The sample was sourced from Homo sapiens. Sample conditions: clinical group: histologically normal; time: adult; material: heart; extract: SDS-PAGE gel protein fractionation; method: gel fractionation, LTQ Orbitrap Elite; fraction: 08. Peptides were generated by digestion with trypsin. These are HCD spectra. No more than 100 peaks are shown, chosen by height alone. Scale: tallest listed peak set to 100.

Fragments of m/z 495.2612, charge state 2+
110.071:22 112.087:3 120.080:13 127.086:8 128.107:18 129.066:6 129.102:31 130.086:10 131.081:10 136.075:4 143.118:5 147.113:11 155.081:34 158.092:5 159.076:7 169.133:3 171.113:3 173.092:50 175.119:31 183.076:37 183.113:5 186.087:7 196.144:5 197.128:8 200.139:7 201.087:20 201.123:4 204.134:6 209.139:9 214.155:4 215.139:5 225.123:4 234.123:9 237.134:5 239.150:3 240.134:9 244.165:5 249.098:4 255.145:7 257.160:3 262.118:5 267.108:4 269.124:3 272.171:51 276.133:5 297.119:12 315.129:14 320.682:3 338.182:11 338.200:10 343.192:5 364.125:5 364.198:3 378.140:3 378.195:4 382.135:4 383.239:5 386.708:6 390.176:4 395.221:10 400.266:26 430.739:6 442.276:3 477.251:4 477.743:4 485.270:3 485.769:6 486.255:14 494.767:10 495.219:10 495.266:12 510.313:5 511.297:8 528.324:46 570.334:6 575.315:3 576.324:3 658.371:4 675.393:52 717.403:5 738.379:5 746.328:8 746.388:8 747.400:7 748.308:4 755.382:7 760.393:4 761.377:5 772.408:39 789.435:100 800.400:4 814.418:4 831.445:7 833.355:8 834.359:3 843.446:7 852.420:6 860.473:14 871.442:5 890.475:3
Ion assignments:
175.119: y1 +R
272.171: y2 +P
400.266: y3 +K
528.324: y4 +Q
675.393: y5 +F
338.200: y5(2+)
789.435: y6 +N
395.221: y6(2+)
860.473: y7 +A
430.739: y7(2+)
201.087: b2 +[+42.0106]-SA
315.129: b3 +N
158.092: y1-17
255.145: y2-17
383.239: y3-17
510.313: y4-18
511.297: y4-17
658.371: y5-17
772.408: y6-17
386.708: y6-17(2+)
843.446: y7-17
183.076: b2-18
297.119: b3-18
173.092: a2
486.255: parent-18(2+)
186.087: int AN
234.123: int NF-28
257.160: int QK
262.118: int NF
276.133: int FQ
390.176: int NFQ
112.087: imm. R-17
120.080: imm. F
First choice: [+42.0106]-SANFQKPR, probability 99%
Mods: acetylation on the N-terminus
Chemical formula: C43H68N14O13
Monoisotopic mass: 988.5090 Da
Precursor error: -1.2 ppm
Intensity explained: 58%
Bond coverage: 7 of 7
Protein's organism: Homo sapiens
Neutral mass: 988.508 Da
Order not fixed by the main ion series: none